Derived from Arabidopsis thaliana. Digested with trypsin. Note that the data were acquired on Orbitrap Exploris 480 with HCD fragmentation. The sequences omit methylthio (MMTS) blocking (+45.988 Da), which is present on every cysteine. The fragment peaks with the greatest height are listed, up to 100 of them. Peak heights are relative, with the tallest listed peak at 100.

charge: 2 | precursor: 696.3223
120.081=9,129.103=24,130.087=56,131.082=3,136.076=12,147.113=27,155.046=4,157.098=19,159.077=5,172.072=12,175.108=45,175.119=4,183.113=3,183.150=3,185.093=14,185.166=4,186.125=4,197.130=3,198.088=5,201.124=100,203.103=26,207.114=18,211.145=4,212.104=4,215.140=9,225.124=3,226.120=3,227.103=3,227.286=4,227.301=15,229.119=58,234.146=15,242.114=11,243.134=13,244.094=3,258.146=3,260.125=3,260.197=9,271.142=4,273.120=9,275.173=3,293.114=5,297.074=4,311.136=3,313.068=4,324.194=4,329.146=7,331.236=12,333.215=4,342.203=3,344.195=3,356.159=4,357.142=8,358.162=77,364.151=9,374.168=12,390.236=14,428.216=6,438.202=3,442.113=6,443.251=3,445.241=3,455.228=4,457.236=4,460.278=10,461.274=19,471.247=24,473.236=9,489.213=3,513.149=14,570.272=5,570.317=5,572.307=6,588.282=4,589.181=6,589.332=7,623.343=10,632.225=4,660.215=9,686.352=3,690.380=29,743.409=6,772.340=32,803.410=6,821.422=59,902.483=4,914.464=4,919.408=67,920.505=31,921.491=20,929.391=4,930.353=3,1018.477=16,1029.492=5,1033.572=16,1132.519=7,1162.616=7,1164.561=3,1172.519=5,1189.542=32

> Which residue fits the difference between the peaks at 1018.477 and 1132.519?
Observed 114.042, residue mass 114.043, matched to asparagine (N).

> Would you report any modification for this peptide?
No, there is none to report.

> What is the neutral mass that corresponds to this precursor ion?
Multiplying (m/z − 1.00728) by 2 gives a neutral mass of 1390.630 Da.

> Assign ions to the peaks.
mz,ion
120.081,Imm-F
129.103,y1-18
130.087,y1-17
136.076,Imm-Y
147.113,y1
175.108,a2
185.093,b2-18
203.103,b2
242.114,b3-18
260.125,b3
260.197,y2
271.142,internal-GNV
273.120,internal-TGN
331.236,y3
356.159,b4-18
357.142,b4-17
364.151,internal-YEA
374.168,b4
442.113,internal-CYE
443.251,y4-17
445.241,a5
455.228,b5-18
460.278,y4
473.236,b5
513.149,internal-CYEA
589.181,internal-FCYE
623.343,y5
772.340,y6
919.408,y7
1018.477,y8
1132.519,y9
1172.519,y10-17
1189.542,y10

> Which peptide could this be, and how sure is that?
TTGNVFCYEAIK (confidence 99%)

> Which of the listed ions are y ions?
y1, y2, y3, y4, y5, y6, y7, y8, y9 and y10.